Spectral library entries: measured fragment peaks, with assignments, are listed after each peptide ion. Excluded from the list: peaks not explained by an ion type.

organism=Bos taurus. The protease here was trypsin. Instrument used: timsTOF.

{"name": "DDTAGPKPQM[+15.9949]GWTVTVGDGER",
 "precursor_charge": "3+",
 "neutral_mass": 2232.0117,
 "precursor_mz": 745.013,
 "peak_list": [[201.125,4,"TV internal"],[283.177,3,"GPK internal"],[314.097,5,"b3-H2O+"],[361.184,4,"y3+"],[403.148,5,"b4+"],[458.224,5,"y9-H2O++"],[476.211,6,"y4+"],[529.227,5,"b10++"],[533.227,53,"y5+"],[632.296,30,"y6+"],[692.303,12,"b13-H2O++"],[715.339,4,"y7-H2O+"],[733.345,100,"y7+"],[741.838,17,"b14-H2O++"],[801.361,4,"b15++"],[815.391,5,"y8-NH3+"],[832.412,57,"y8+"],[910.421,6,"b9+"],[933.459,68,"y9+"],[1057.453,4,"b10+"],[1114.486,16,"b11+"],[1119.540,11,"y10+"],[1300.566,3,"b12+"],[1323.614,7,"y12+"],[1384.595,19,"b13-NH3+"],[1401.606,37,"b13+"],[1583.710,40,"b15-H2O+"],[1773.862,5,"y16+"],[1830.876,25,"y17+"],[1901.917,13,"y18+"]]}
Confidence in the match: 99%

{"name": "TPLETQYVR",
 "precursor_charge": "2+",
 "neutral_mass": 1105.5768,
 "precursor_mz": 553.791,
 "peak_list": [[312.188,6,"b3+"],[423.217,4,"b4-H2O+"],[437.253,14,"y3+"],[441.232,6,"b4+"],[503.272,17,"y8++"],[565.312,6,"y4+"],[666.351,56,"y5+"],[777.390,8,"y6-H2O+"],[795.392,100,"y6+"],[908.480,22,"y7+"],[988.521,13,"y8-NH3+"],[1005.522,20,"y8+"]]}
Confidence in the match: 99%

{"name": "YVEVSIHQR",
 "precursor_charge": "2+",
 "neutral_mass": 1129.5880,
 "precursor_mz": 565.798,
 "peak_list": [[235.142,13,"a2+"],[263.137,12,"b2+"],[392.183,8,"b3+"],[423.211,7,"y3-NH3+"],[484.258,5,"y8++"],[553.321,5,"y4+"],[623.319,5,"y5-NH3+"],[640.346,31,"y5+"],[739.413,67,"y6+"],[850.453,15,"y7-H2O+"],[851.419,10,"y7-NH3+"],[868.455,100,"y7+"],[967.526,15,"y8+"]]}
Confidence in the match: 99%

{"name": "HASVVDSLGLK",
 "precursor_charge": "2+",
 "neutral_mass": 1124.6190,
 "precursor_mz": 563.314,
 "peak_list": [[209.100,6,"b2+"],[260.198,3,"y2+"],[278.123,1,"b3-H2O+"],[296.132,2,"b3+"],[317.216,5,"y3+"],[348.666,1,"b7++"],[367.206,2,"a4+"],[377.189,4,"b4-H2O+"],[395.200,4,"b4+"],[430.298,5,"y4+"],[494.269,4,"b5+"],[517.330,11,"y5+"],[591.286,2,"b6-H2O+"],[609.293,11,"b6+"],[632.355,7,"y6+"],[668.333,2,"a7+"],[678.313,6,"b7-H2O+"],[696.323,10,"b7+"],[731.423,13,"y7+"],[781.410,3,"a8+"],[791.400,3,"b8-H2O+"],[809.406,5,"b8+"],[830.490,9,"y8+"],[848.415,4,"b9-H2O+"],[866.429,21,"b9+"],[899.508,3,"y9-H2O+"],[917.522,42,"y9+"],[951.514,2,"a10+"],[970.554,2,"y10-H2O+"],[979.519,6,"b10+"],[988.557,34,"y10+"],[1125.615,100,"p+"]]}
Confidence in the match: 99%